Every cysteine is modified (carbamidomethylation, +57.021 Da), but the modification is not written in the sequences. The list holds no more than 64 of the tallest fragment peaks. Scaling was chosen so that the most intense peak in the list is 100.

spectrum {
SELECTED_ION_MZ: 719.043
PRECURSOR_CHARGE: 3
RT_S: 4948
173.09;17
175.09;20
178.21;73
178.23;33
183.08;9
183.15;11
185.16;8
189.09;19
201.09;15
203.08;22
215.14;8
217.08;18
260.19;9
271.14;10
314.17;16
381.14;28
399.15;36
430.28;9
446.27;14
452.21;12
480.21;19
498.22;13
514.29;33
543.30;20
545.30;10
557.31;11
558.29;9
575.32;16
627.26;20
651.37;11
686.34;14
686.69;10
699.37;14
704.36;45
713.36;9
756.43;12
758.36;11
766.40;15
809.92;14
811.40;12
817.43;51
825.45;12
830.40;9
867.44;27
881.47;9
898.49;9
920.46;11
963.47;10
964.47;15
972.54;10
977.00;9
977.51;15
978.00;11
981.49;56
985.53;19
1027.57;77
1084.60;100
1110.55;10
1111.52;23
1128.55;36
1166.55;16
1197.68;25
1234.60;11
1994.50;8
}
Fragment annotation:
y3 +K(+114.04)GK	446.27
y4 +E	575.32
y5 +E	704.36
y6 +L	817.43
y8++ +PL	514.29
y9 +G	1084.60
y10 +L	1197.68
b2 +EA	201.09
b7	758.36
y4-H2O	557.31
y4-NH3	558.29
y5-H2O	686.34
b2-H2O	183.08
b4-H2O	399.15
b5-H2O	498.22
b6-H2O	627.26
a2	173.09
parent-NH3+++	713.36
internal DT-CO	189.09
internal DT	217.08
internal ELA	314.17
Potential peptides:
1. EADTVELAELGPLLEEK(+114.04)GK [85%]
2. EADTVELAELGPLLEEKGK(+114.04) [15%]
Calculated mass: 2154.1056 Da
Bond coverage: 9 of 18
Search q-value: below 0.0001
From protein: Adiponectin receptor protein 1 (ADIPOR1, Q96A54)
Location: 21-39
Protein's organism: Homo sapiens

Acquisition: Sample species: Homo sapiens. Recorded for this sample: strain: HEK293T; material: cells; genotype: mysterin wild type overexpression; extract: K-ε-GG ubiquitin remnant peptide enrichment. Proteins were digested with trypsin. Instrument: Orbitrap Fusion Lumos (fragmentation by HCD).